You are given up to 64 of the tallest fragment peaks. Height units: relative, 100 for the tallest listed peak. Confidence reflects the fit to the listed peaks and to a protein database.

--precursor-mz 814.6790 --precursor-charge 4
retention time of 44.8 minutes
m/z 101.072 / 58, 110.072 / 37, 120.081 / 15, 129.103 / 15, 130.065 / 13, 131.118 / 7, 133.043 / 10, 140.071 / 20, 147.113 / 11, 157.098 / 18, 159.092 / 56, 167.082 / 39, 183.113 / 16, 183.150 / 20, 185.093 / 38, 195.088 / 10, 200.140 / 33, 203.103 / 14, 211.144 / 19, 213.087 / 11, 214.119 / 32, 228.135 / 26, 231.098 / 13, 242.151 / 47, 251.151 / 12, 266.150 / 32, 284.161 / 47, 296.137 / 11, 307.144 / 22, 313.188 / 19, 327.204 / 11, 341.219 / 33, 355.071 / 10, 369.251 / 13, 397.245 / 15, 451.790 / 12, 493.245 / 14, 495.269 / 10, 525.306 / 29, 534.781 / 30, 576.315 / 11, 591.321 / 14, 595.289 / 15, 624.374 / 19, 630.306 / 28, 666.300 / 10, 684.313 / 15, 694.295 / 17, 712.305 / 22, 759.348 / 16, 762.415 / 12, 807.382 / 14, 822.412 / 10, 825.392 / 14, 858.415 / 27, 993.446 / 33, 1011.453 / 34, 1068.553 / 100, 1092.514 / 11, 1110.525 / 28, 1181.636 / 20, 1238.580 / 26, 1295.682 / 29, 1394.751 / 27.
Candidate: ETWTGHIGEVQPSVLQVVNLPIVEHSVC[+57.0215]K (0.99)
Elemental formula: C145H231N39O44S
Calculated mass: 3254.6758 Da
Intensity explained: 89%
Cleavages seen: 16 of 28
Source protein: Prothrombin (F2, F7BFJ1)
Position in protein: 509-537
Species: Equus caballus
Residues whose order the peaks leave open: E1-T2, W3-H6, G8-E9, P12-V17, P21-I22, S26-V27
Explained peaks: 101.07 (Imm-Q), 110.07 (Imm-H), 129.10 (y1-H2O), 133.04 (Imm-C(cam)), 147.11 (y1), 157.10 (internal PS-CO), 159.09 (Imm-W), 167.08 (internal PS-H2O), 183.15 (internal LP-CO), 185.09 (internal PS), 195.09 (internal GH), 200.14 (internal VQ-CO), 203.10 (a2), 211.14 (internal LP), 213.09 (b2-H2O), 214.12 (internal VN), 228.14 (internal VQ), 231.10 (b2), 242.15 (internal LQ), 251.15 (internal HI), 266.15 (internal PSV-H2O), 284.16 (internal PSV), 296.14 (internal TGH), 307.14 (y2), 313.19 (internal VVN), 327.20 (internal QVV), 341.22 (internal VLQ), 397.25 (internal PSVL), 493.25 (y4), 525.31 (internal PSVLQ), 534.78 (y9^2+), 576.32 (internal PIVEH), 591.32 (y10^2+), 624.37 (internal PSVLQV), 630.31 (y5), 684.31 (a6), 694.30 (b6-H2O), 712.31 (b6), 759.35 (y6), 807.38 (b7-H2O), 825.39 (b7), 858.42 (y7), 993.45 (b9-H2O), 1011.45 (b9), 1068.55 (y9), 1092.51 (b10-H2O), 1110.53 (b10), 1181.64 (y10), 1238.58 (b11), 1295.68 (y11), 1394.75 (y12)

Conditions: The sample under study is from Equus caballus. Experimental condition: material: synovial fluid; extract: native (no depletion). The protease used was trypsin. Run on Q Exactive.